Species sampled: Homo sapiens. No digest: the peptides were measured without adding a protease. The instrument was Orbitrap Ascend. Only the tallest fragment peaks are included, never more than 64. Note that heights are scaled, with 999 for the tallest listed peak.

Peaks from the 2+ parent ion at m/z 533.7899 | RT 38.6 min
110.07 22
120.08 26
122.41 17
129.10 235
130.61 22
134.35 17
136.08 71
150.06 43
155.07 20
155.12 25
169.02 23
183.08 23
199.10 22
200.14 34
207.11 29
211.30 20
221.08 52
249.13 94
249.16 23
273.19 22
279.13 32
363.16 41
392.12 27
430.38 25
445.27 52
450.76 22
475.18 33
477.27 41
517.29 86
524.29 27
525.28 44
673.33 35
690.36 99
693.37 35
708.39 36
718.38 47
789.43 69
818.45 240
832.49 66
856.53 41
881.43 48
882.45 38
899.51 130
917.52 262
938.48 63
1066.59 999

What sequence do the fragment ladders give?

Taking the precursor at m/z 533.7899 with its charge of 2+, we get a neutral mass of 1065.565 Da.

Starting from water plus a proton (19.018), the y series reads from the C-terminus:
y1 150.06: +131.04 = M
y2 249.13: +99.07 = V
y4 524.29: +275.16 = a gap (could be F + K, in either order)
y? 938.48: +414.19 = a gap of unknown composition
Remainder from the last y ion to MH+: 128.09 = K

The b series goes from the N-terminus, and its starting value is a proton (1.007):
b2 200.14: +199.13 = a gap (could be A + K, in either order)
b? 690.36: +490.22 = a gap of unknown composition
b? 818.45: +128.09 = K
b? 917.52: +99.07 = V
Final b -> MH+ less water: 131.04 = M

b 200.14 plus y 938.48 differs from the neutral mass plus two protons by 71.04 = A
b 200.14 plus y 524.29 differs from the neutral mass plus two protons by 343.15 = a gap of unknown composition
b 690.36 plus y 524.29 differs from the neutral mass plus two protons by 147.07 = F

Partial sequence: KA[343.15]FKVM.

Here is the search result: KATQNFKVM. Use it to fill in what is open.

Gap 343.15 -> TQN (343.149)
Calculated mass 1065.564 Da; observed 1065.565 Da.

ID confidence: 99%
Annotation: [(150.06, "y1"), (249.13, "y2"), (524.29, "y4"), (938.48, "y8"), (200.14, "b2"), (690.36, "b6"), (818.45, "b7"), (917.52, "b8"), (673.33, "b6-NH3"), (899.51, "b8-H2O"), (273.19, "a3"), (525.28, "prec-NH3 2+"), (120.08, "immonium F")]